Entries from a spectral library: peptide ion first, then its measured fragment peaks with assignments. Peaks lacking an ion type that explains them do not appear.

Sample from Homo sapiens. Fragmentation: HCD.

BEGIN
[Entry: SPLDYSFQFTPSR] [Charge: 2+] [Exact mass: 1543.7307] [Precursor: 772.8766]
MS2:
120.081	16 imm F
136.076	32 imm Y
157.097	46 a2
175.120	11 y1
183.149	10 int. PL-CO
185.093	50 b2
201.123	6 int. LD-CO
211.146	8 int. PL
229.119	7 int. LD
235.109	6 int. SF
280.166	12 b3-H2O
298.178	16 b3
326.172	35 int. PLD
359.206	60 y3
413.205	63 b4
460.254	48 y4
548.276	11 a5
576.270	15 b5
607.324	40 y5
663.299	10 b6
735.380	41 y6
882.444	56 y7
969.483	100 y8
1132.545	64 y9
1247.568	79 y10
1360.654	12 y11
END
Conf.: secure

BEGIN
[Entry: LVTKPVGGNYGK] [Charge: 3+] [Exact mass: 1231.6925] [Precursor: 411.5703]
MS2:
129.102	99 y1-H2O
130.086	4 y1-NH3
136.076	5 imm Y
147.113	6 y1
169.133	14 int. PV-CO
173.128	6 int. VT-CO
185.165	62 a2
186.124	4 y2-H2O
197.128	5 int. PV
201.123	1 int. VT
204.134	6 y2
212.139	12 int. TK-H2O
213.159	8 b2
230.149	21 int. TK
311.173	1 int. PVGG
367.198	5 y3
392.158	3 int. GGNY
396.205	16 y8^2
425.215	3 int. PVGGN
460.253	6 y9^2
481.242	1 y4
538.263	4 y5
560.307	3 y11^2
588.279	3 int. PVGGNY
595.282	34 y6
694.350	11 y7
774.383	7 y8-NH3
791.403	100 y8
919.499	3 y9
END
Conf.: secure

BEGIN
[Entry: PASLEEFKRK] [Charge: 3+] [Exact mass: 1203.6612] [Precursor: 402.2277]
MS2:
120.081	29 imm F
129.103	61 y1-H2O
141.102	53 a2
147.113	4 y1
159.076	6 int. AS
169.097	27 b2
173.129	54 int. SL-CO
201.124	18 int. SL
256.129	8 b3
259.092	5 int. EE
289.693	19 y4^2
303.215	38 y2
396.225	6 precursor-H2O^3
396.555	7 precursor-NH3^3
409.728	6 y6-H2O^2
418.737	9 y6^2
431.310	16 y3
459.210	6 int. SLEE
475.277	23 y7^2
498.263	6 b5
509.788	6 y8-H2O^2
518.795	72 y8^2
545.307	21 y9-H2O^2
554.313	100 y9^2
578.380	41 y4
689.406	6 y5-H2O
690.388	5 y5-NH3
707.419	43 y5
818.455	7 y6-H2O
819.436	6 y6-NH3
836.458	51 y6
949.559	14 y7
END
Conf.: secure